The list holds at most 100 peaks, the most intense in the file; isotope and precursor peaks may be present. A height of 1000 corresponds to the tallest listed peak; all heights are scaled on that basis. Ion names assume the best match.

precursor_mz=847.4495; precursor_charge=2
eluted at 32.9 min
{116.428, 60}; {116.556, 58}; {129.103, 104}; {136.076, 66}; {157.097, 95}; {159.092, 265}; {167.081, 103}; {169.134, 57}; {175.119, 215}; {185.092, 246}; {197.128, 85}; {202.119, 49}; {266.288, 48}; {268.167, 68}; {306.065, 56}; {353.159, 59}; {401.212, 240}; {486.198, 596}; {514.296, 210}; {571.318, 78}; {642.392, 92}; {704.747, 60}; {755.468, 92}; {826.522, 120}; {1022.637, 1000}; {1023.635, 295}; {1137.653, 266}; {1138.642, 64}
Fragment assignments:
- y1 +R, 175.119
- y3 +PE, 401.212
- y4 +L, 514.296
- y5 +K, 642.392
- y6 +L, 755.468
- y7 +A, 826.522
- y9 +PV, 1022.637
- y10 +D, 1137.653
- internal-PS-CO, 157.097
- internal-PS-H2O, 167.081
- internal-PV-CO, 169.134
- internal-PS, 185.092
- internal-PV, 197.128
- internal-PVA, 268.167
- internal-PSWD, 486.198
- immonium W, 159.092
- y9 isotope, 1023.635
Top candidate: DAPSWDPVALKLPER, 99%
Elemental formula: C77H120N20O23
Theoretical neutral mass: 1692.8835 Da
Backbone bonds with an ion: 8 of 14
Protein match: Laminin subunit alpha-4 (LAMA4, Q16363)
Residues: 1435-1449
Taxon: Homo sapiens
Stretches of unproven order: D1-W5, P7-V8, P13-E14

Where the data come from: Taxonomy: Homo sapiens. Sample conditions: strain: normal human dermal fibroblasts; material: culture supernatant (secreted proteins); treatment: interleukin-1beta + dexamethasone; method: shotgun proteomics, Q Exactive. For digestion, trypsin was used. Fragmentation was carried out by HCD.